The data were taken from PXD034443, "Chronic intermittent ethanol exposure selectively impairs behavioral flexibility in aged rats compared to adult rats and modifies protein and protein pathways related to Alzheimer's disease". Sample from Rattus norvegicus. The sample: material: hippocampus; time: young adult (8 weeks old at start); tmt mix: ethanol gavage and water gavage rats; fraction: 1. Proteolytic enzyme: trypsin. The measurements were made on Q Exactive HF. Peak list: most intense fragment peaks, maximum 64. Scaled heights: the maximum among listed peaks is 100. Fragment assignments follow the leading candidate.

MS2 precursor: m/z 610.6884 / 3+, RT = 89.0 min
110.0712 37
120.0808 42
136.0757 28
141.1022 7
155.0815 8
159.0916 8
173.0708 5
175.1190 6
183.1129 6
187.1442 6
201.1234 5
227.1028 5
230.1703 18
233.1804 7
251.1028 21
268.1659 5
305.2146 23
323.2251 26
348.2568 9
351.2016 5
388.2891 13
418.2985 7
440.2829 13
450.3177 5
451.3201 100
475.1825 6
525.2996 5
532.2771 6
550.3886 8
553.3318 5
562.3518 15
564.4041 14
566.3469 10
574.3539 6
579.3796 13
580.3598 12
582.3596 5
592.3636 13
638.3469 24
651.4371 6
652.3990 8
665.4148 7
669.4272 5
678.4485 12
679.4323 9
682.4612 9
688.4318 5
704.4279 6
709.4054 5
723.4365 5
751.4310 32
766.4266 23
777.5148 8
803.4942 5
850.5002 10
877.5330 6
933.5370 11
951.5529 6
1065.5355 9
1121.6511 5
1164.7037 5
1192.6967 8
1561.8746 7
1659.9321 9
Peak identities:
| m/z | ion |
|---|---|
| 451.32 | y1 |
| 120.08 | immonium F |
| 751.43 | b4 |
| 638.35 | b3 |
| 766.43 | y4 |
| 305.21 | whole tag |
| 562.35 | y2-H2O |
| 580.36 | y2 |
| 933.54 | b6-H2O |
| 850.50 | b5 |
| 951.55 | b6 |
| 709.41 | y3 |
| 723.44 | a4 |
| 553.33 | a2 |
| 1121.65 | b8 |
Likeliest peptide: [TMTpro]-Q[Deamidated]FGIVTIGEEK[TMTpro] (near certain, 98%)
Modified residues: a TMTpro tag on the N-terminus, deamidation on Q1 and a TMTpro tag on K11
Elemental formula: C71[13C]14H138N14[15N]4O25
Explained intensity: 41%
Bond coverage: 8 of 10
From protein: Neuronal membrane glycoprotein M6-a (Gpm6a, Q812E9)
Residues: 179-189
Species: Rattus norvegicus
Observed mass: 1829.043 Da